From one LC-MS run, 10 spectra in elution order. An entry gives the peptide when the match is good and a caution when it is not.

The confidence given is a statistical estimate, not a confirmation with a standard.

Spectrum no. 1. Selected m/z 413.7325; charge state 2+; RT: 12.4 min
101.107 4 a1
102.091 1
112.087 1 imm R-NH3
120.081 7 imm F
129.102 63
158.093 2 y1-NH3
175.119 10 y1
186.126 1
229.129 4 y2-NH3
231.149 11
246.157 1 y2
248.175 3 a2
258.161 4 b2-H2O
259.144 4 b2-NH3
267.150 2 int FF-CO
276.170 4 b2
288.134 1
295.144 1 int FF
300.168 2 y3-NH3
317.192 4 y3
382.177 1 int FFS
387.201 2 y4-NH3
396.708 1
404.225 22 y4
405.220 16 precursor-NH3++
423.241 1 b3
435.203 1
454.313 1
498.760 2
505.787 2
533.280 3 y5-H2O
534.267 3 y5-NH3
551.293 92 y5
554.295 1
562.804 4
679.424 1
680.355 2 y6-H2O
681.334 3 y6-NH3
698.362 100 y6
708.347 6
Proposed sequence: KFFSAAR (confidence 0.99)
Mods: none | Share of listed intensity explained: 75% | Protein match: Transcription termination factor Rho (rho, B2UR37) | Order not fixed by the main ion series: none

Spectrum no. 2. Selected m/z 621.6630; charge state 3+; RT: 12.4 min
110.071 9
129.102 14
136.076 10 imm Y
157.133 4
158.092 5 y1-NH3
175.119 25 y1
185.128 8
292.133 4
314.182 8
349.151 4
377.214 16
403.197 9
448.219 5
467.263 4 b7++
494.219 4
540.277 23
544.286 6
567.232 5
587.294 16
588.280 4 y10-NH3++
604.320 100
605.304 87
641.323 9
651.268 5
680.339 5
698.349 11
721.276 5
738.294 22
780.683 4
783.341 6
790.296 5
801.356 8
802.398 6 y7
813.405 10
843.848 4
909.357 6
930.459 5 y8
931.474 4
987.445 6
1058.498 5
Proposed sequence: RKKEEYVQDDVALNR (confidence 0.60)
Probably co-isolated: KCQNCGSSTPGHTACPNCGTYTTR, charge 4, m/z 622.51; its peaks: y3 (377.21), y4 (540.28), y5 (641.32), y6 (698.35), b7 (721.28), y7 (801.36), b9 (909.36)

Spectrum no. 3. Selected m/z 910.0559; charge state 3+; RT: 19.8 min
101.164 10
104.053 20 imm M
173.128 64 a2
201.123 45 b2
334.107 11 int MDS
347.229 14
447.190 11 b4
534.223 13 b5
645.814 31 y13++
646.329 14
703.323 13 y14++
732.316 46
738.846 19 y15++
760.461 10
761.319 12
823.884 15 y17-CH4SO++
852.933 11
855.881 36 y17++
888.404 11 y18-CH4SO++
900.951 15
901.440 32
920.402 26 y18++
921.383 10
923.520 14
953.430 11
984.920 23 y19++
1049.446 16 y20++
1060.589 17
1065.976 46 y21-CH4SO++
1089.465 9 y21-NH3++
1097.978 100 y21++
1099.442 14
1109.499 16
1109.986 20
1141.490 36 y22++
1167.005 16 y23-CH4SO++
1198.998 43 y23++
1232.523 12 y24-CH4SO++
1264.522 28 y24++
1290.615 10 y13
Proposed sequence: SLMDSPEEESM[Oxidation]ADGSSSSSAPRPAMR (confidence 0.90)
Mods: oxidation on M11 | Share of listed intensity explained: 71% | Protein match: Uncharacterized protein (Amuc_1910, B2UNK8) | Order not fixed by the main ion series: S1-L2, S10-M11, G14-R26

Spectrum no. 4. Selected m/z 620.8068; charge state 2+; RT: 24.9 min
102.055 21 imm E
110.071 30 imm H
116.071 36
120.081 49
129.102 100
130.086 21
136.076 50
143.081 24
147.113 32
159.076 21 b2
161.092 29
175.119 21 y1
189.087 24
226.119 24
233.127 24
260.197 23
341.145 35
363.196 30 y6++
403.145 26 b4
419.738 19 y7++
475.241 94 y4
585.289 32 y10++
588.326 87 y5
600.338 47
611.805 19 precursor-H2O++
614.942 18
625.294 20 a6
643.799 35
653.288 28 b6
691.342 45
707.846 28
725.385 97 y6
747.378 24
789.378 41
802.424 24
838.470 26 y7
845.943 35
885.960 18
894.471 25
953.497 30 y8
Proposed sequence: ASEDLHLGWGR (confidence 0.99)
Mods: none | Share of listed intensity explained: 43% | Protein match: oligopeptidase A (Amuc_2167, B2UPU6) | Order not fixed by the main ion series: G8-G10

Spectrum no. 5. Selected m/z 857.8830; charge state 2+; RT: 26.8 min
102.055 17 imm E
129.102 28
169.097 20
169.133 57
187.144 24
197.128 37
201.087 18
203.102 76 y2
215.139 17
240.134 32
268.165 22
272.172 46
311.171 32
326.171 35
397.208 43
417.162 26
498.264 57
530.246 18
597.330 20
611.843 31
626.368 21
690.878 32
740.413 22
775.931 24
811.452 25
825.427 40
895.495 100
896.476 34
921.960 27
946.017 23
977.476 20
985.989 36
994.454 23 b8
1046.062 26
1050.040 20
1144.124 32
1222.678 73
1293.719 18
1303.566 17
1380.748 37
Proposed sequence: KAFEEPYEFQDQPS (confidence 0.60)

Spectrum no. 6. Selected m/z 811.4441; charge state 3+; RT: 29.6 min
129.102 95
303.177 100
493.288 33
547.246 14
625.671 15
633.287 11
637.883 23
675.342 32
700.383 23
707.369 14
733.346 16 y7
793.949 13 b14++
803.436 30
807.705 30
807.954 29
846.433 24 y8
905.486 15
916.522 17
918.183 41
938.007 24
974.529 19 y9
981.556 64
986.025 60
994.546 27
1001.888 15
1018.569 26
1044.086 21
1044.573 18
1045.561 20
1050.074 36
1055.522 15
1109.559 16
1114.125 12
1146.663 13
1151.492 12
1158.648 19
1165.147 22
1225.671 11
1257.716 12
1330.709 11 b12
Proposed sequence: IVGATRTPEEYLKKLEAAGETR (confidence 0.60)

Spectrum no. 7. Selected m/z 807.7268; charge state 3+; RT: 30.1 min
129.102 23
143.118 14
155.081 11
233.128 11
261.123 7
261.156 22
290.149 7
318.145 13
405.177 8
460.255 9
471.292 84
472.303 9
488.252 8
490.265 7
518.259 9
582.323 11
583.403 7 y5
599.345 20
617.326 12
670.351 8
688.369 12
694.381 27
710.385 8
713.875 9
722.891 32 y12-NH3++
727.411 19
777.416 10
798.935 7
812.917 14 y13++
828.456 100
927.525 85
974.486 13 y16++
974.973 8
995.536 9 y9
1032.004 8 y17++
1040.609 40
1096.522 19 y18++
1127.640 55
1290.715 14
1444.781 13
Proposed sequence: TKEDAHDYRYFPCPDLVPVR (confidence 0.90)
Mods: none | Share of listed intensity explained: 13% | Protein match: Aspartyl/glutamyl-tRNA(Asn/Gln) amidotransferase subunit B (gatB, B2UMA7) | Order not fixed by the main ion series: T1-K2, A5-D7, Y8-F11, P12-D15, L16-R20
Probably co-isolated: AVGPYSLVTQQPLGGK, charge 2, m/z 807.95; its peaks: y3 (261.16), y5 (471.29), b5 (488.25), b7 (688.37), y7 (727.41), y8 (828.46), y9 (927.53), y10 (1040.61), y12 (1290.72), y14 (1444.78)

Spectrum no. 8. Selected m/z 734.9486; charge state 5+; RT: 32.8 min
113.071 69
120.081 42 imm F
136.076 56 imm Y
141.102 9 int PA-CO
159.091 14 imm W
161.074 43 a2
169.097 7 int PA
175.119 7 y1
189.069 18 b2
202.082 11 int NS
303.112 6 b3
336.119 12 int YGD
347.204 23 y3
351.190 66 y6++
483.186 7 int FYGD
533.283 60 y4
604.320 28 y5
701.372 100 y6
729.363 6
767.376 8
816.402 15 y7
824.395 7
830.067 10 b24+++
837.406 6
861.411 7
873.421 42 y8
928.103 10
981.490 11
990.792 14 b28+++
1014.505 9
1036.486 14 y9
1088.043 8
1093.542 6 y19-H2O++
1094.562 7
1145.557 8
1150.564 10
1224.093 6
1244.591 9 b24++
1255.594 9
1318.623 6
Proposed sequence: GMNSAGYGMGKDQLGLIHDRDTVAFYGDPAWTAR (confidence 0.90)
Mods: none | Share of listed intensity explained: 77% | Protein match: Peptidase M16 domain protein (Amuc_0576, B2UPD6) | Order not fixed by the main ion series: G1-M2, S4-A24, T32-A33

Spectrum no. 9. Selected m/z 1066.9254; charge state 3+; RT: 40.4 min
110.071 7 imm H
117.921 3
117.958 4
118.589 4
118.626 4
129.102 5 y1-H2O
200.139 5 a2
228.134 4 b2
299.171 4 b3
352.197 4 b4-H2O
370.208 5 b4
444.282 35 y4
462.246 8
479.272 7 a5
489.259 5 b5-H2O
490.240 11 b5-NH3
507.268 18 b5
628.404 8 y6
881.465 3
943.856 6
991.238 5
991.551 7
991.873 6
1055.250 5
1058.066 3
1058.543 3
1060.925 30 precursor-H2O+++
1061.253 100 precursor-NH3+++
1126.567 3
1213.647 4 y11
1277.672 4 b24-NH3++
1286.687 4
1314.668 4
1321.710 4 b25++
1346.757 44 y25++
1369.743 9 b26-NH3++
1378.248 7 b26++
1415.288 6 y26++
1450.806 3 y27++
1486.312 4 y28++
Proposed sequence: QVAAHPDAVALIVRSEKVTPEIMDALPSLK (confidence 0.90)
Mods: none | Share of listed intensity explained: 82% | Protein match: D-3-phosphoglycerate dehydrogenase (Amuc_0705, B2UQ07) | Order not fixed by the main ion series: Q1-V2, P6-T19, P20-D24, P27-K30

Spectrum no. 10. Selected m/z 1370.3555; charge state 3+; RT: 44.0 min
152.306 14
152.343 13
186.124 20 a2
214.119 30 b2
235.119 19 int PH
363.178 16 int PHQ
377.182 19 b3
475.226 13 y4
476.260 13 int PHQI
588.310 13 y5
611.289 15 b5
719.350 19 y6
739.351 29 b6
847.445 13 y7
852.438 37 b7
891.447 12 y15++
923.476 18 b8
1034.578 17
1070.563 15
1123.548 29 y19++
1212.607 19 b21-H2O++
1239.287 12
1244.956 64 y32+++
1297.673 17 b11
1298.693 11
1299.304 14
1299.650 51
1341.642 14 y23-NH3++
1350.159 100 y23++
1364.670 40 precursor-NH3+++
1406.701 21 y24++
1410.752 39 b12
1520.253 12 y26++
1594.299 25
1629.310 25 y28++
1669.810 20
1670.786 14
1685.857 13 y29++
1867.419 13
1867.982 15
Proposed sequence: NVYPHQIAFNLLPQIDSFTENGYTKEELKMLNEGR (confidence 0.90)
Mods: none | Share of listed intensity explained: 74% | Protein match: Aspartate-semialdehyde dehydrogenase (asd, B2URK5) | Order not fixed by the main ion series: N1-V2, P4-H5, N10-L11, P13-D16, S17-E20, N21-L28, N32-R35

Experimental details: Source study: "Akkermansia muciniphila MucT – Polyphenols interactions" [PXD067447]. The sample analysed here came from Akkermansia muciniphila ATCC BAA-835. Recorded for this sample: strain: MucT (ATCC BAA-835); material: cells; medium: basal medium; treatment: vehicle control; time: 21 h. Protease used: trypsin. The measurements used Orbitrap Exploris 480 as the mass spectrometer and HCD for fragmentation.